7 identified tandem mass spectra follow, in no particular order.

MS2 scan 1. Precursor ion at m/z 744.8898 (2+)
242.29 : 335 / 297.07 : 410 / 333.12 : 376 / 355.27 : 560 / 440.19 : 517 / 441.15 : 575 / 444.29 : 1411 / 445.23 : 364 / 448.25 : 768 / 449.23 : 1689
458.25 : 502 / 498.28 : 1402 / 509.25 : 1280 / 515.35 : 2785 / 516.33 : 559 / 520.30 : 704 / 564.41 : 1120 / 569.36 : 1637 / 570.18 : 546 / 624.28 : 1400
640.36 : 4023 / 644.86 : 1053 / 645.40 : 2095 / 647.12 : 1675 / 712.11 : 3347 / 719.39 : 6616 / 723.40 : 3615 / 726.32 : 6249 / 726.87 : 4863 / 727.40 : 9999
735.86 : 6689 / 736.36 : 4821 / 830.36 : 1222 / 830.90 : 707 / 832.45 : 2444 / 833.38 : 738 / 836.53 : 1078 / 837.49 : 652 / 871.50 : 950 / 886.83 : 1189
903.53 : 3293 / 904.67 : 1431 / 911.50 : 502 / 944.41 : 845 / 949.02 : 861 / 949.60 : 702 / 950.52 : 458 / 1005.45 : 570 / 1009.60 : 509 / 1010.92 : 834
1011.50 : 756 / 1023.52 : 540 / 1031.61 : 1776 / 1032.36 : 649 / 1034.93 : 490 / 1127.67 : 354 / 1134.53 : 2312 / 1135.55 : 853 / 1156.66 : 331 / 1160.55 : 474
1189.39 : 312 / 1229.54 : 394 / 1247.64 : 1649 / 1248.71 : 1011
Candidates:
#1 QLLCGAAIGTIDADK, good
Peak identities: 242.29 -> b2, 333.12 -> y3, 355.27 -> b3, 440.19 -> b4-H2O, 441.15 -> b4-NH3, 448.25 -> y4, 458.25 -> b4, 498.28 -> b5-NH3, 515.35 -> b5, 569.36 -> b6-NH3, 570.18 -> b6-NH3 iso1, 624.28 -> y13 2+, 640.36 -> b7-NH3, 645.40 -> y6-NH3, 719.39 -> y7, 735.86 -> prec-H2O 2+, 832.45 -> y8, 833.38 -> y8 iso1, 903.53 -> y9, 904.67 -> y9 iso1, 911.50 -> b10-NH3, 1023.52 -> b11-H2O, 1031.61 -> y11, 1134.53 -> y12, 1135.55 -> y12 iso1, 1156.66 -> b12, 1247.64 -> y13, 1248.71 -> y13 iso1

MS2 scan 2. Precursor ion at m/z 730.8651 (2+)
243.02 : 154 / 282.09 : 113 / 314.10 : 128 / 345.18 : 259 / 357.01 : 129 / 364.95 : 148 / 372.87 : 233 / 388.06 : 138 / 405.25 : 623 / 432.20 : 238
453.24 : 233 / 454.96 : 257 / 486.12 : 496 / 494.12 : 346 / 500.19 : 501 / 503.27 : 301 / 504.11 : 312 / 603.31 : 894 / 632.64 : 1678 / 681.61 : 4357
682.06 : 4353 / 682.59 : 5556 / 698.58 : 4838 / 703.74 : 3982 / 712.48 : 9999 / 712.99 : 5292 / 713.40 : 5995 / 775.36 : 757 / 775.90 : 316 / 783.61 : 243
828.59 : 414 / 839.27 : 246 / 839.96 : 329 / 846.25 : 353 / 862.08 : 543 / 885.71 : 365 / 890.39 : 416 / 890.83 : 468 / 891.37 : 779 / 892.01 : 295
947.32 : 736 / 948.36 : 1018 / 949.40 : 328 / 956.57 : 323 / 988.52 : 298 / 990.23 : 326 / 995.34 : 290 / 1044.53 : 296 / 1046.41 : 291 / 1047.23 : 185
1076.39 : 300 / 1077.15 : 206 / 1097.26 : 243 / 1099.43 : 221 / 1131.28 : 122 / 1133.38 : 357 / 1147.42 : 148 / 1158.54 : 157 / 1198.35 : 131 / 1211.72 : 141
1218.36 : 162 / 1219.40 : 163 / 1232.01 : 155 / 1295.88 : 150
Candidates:
#1 LEAAEGDATVVTER, good
Theoretical neutral mass: 1459.7155 Da; Error: +0.1 ppm; Intensity explained: 6%
Peak identities: 405.25 -> y3, 504.11 -> y4, 603.31 -> y5, 775.36 -> y7, 890.39 -> y8, 947.32 -> y9, 1076.39 -> y10

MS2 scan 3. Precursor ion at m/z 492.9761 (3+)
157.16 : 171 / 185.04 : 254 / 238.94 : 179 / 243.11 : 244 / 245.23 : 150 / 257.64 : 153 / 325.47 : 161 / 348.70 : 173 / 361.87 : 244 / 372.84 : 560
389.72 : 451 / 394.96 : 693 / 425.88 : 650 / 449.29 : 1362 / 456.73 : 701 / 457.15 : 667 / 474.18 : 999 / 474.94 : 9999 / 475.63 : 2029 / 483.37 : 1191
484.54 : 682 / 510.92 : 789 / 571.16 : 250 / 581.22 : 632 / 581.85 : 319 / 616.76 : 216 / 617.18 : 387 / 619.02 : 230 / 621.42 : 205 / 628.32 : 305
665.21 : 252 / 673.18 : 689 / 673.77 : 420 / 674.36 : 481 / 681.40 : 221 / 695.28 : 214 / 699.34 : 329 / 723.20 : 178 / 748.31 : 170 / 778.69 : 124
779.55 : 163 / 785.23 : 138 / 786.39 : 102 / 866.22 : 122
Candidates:
#1 ALPAAGALLAGAAALLL, good
Theoretical neutral mass: 1475.9076 Da; Error: -0.7 ppm; Intensity explained: 6%
Peak identities: 185.04 -> b2, 389.72 -> b9 2+, 571.16 -> y6, 616.76 -> b15 2+, 628.32 -> y7, 699.34 -> y8

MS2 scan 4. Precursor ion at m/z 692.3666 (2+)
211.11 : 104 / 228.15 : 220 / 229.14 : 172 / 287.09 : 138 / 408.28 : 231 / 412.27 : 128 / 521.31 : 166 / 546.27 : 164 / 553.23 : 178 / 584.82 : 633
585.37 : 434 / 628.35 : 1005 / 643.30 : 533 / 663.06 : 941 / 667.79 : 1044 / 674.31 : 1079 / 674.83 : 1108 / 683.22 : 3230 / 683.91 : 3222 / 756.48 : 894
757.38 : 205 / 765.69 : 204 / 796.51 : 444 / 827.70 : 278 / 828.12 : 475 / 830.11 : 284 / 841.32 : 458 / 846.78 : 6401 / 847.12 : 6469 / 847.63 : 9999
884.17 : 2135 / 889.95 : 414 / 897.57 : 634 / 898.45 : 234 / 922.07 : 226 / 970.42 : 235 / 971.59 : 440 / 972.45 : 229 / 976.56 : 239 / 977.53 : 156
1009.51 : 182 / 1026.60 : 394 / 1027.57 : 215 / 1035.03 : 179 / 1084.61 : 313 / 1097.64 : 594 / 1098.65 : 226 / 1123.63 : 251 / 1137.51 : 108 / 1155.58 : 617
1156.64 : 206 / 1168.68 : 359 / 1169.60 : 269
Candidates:
#1 NTAAETFKLFNK, firm
Theoretical neutral mass: 1382.7194 Da; Error: -0.6 ppm; Intensity explained: 17%
Peak identities: 408.28 -> y3, 521.31 -> y4, 584.82 -> y10 2+, 683.22 -> prec-H2O 2+, 796.51 -> y6, 897.57 -> y7, 898.45 -> y7 iso1, 976.56 -> b9, 977.53 -> b9 iso1, 1026.60 -> y8, 1027.57 -> y8 iso1, 1097.64 -> y9, 1098.65 -> y9 iso1, 1123.63 -> b10, 1168.68 -> y10, 1169.60 -> y10 iso1

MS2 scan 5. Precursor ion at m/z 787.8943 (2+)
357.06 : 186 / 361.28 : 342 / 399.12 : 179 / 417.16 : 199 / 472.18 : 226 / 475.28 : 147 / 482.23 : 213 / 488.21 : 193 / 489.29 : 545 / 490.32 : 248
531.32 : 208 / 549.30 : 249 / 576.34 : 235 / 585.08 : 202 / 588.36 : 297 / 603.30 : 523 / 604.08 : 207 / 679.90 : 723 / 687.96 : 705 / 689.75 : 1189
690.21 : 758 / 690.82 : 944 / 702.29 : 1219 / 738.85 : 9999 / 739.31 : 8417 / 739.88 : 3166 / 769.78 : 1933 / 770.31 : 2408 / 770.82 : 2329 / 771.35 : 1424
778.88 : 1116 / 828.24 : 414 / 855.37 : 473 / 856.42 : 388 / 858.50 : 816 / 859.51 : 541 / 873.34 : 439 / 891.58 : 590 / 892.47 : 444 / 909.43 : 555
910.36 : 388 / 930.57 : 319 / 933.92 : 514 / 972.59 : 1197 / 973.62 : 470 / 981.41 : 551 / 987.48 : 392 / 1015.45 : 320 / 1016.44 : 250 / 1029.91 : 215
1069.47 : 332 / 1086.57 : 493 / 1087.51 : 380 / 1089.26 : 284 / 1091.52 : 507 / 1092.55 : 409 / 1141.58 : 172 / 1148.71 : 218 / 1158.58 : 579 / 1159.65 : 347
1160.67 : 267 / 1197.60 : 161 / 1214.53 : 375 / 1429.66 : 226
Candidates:
#1 AESEWNGVNVQTLK, firm
Theoretical neutral mass: 1573.7736 Da; Error: +0.3 ppm; Intensity explained: 23%
Peak identities: 361.28 -> y3, 399.12 -> b4-H2O, 417.16 -> b4, 472.18 -> y4-NH3, 489.29 -> y4, 588.36 -> y5, 603.30 -> b5, 687.96 -> y12 2+, 702.29 -> y6, 778.88 -> prec-H2O 2+, 855.37 -> b8-H2O, 858.50 -> y8, 859.51 -> y8 iso1, 873.34 -> b8, 972.59 -> y9, 973.62 -> y9 iso1, 987.48 -> b9, 1069.47 -> b10-NH3, 1086.57 -> b10, 1087.51 -> b10 iso1, 1141.58 -> y10-NH3, 1158.58 -> y10, 1159.65 -> y10 iso1, 1197.60 -> b11-NH3, 1214.53 -> b11

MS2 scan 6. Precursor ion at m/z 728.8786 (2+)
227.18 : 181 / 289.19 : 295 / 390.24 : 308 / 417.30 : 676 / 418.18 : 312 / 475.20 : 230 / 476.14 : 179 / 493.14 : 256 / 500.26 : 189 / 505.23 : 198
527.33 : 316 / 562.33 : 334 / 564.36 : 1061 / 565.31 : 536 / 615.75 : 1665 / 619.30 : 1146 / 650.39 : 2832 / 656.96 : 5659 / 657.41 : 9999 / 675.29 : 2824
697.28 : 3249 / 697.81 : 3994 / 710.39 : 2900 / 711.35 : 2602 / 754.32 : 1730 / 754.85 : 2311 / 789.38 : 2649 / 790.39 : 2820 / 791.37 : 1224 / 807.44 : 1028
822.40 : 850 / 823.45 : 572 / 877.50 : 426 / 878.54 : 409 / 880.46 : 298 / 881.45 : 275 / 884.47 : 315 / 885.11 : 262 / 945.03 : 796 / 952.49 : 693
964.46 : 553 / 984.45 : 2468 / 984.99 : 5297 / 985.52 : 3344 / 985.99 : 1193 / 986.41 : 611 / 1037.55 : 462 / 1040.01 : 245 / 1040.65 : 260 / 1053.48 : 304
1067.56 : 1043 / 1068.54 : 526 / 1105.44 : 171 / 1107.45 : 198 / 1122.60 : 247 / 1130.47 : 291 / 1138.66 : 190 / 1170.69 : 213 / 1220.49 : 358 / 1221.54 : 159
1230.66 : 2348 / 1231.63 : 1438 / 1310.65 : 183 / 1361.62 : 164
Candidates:
#1 LIYCSNLPFSTAK, good
Peak identities: 227.18 -> b2, 390.24 -> b3, 475.20 -> b4-H2O, 493.14 -> b4, 562.33 -> b5-H2O, 615.75 -> y11 2+, 650.39 -> y6, 789.38 -> b7-H2O, 790.39 -> b7-NH3, 791.37 -> b7-NH3 iso1, 807.44 -> b7, 877.50 -> y8, 964.46 -> y9, 1067.56 -> y10, 1068.54 -> y10 iso1, 1138.66 -> b10, 1230.66 -> y11, 1231.63 -> y11 iso1, 1310.65 -> b12

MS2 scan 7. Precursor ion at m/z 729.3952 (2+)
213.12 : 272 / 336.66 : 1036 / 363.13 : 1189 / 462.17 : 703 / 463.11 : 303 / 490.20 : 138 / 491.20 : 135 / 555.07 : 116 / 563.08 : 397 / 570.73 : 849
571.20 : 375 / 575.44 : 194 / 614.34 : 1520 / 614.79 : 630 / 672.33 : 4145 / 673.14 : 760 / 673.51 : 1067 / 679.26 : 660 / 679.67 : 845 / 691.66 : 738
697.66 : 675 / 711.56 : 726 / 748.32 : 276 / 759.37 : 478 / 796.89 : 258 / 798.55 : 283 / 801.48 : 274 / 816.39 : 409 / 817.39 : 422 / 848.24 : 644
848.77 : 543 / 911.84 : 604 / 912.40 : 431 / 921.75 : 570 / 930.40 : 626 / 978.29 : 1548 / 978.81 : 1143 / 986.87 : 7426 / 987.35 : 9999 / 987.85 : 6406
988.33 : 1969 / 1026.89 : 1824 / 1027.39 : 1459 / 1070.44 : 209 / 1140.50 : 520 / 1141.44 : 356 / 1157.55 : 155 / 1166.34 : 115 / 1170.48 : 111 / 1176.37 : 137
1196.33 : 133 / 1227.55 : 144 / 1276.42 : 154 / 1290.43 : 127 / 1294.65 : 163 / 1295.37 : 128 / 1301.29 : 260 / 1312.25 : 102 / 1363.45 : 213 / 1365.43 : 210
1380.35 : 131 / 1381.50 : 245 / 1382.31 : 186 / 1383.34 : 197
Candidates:
#1 TESPLENVAELKK, good
Theoretical neutral mass: 1456.7773 Da; Error: -1.0 ppm; Intensity explained: 9%
Peak identities: 213.12 -> b2-H2O, 570.73 -> y10 2+, 614.34 -> y11 2+, 801.48 -> y7, 912.40 -> y8-H2O, 930.40 -> y8, 1070.44 -> b10, 1140.50 -> y10, 1141.44 -> y10 iso1

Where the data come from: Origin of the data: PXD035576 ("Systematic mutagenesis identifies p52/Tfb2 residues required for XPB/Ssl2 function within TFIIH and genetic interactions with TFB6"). The sample comes from Saccharomyces cerevisiae. Enzymatic digestion was performed using trypsin. Acquired on Orbitrap Eclipse. Fragment tolerance: 0.5 m/z.